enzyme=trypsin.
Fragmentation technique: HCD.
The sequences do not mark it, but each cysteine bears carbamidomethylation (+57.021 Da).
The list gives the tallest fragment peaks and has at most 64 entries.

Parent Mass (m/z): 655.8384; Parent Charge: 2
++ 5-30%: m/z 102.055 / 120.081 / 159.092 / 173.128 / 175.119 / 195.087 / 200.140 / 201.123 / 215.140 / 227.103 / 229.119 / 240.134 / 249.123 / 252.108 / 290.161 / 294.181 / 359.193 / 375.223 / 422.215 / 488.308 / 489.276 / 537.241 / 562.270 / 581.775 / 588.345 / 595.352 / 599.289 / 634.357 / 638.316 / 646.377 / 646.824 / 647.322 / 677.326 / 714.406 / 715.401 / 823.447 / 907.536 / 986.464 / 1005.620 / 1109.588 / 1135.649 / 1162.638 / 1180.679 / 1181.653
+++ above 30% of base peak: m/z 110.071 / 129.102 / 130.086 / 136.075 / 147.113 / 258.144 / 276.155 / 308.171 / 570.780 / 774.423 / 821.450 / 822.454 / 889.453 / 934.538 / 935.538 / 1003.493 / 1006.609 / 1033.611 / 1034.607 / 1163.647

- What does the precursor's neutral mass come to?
  Using (m/z − 1.00728) × 2, the mass is 1309.662 Da.

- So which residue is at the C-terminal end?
  That is arginine (R).

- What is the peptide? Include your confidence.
  LGHNDWVSQVR (confidence 0.90)

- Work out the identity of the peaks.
  immonium H 110.071, immonium W 159.092, y1 175.119, b3-H2O 290.161, b3 308.171, b4 422.215, y4 489.276, b5 537.241, y9-NH3²⁺ 562.270, y9²⁺ 570.780, y5 588.345, y10²⁺ 599.289, prec-H2O²⁺ 646.824, prec-NH3²⁺ 647.322, y6 774.423, y7 889.453, y8-NH3 986.464, y8 1003.493

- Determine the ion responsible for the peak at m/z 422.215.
  It is b4 at m/z 422.215: the first 4 residues (LGHN), charge 1+.

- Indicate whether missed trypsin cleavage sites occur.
  No missed cleavages.

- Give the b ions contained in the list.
  b3, b4 and b5.